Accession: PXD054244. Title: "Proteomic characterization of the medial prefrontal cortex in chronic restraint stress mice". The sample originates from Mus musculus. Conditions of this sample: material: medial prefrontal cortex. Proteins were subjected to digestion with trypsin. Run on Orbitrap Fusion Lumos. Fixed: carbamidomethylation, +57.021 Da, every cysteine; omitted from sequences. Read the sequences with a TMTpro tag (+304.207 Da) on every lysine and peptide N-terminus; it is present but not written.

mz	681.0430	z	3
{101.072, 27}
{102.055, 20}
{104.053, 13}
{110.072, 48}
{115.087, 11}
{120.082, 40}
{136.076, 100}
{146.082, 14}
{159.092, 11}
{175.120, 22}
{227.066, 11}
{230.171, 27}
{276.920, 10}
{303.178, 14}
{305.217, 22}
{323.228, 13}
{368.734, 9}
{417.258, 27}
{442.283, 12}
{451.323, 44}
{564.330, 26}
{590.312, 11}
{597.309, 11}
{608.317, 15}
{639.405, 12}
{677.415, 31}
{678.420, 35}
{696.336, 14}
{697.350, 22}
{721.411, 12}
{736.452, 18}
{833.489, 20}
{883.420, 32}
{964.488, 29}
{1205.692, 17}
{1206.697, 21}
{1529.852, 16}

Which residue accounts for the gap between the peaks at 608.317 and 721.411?
Taking the difference yields 113.094, in agreement with leucine or isoleucine (L/I), residue mass 113.084.

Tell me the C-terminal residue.
Lysine (K)

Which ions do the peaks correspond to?
y1 +K at 451.323 | y3 +ST at 639.405 | y4 +P at 736.452 | y4++ at 368.734 | y5 +P at 833.489 | y5++ at 417.258 | b3 +ESS at 608.317 | b4 +L at 721.411 | b6 +QD at 964.488 | b3-H2O at 590.312 | imm(Q) at 101.072 | imm(E) at 102.055 | imm(M) at 104.053 | whole tag at 305.217

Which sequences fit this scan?
ESSLQDMLPPSTK
Conf.: 99%

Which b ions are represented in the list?
b3, b4 and b6.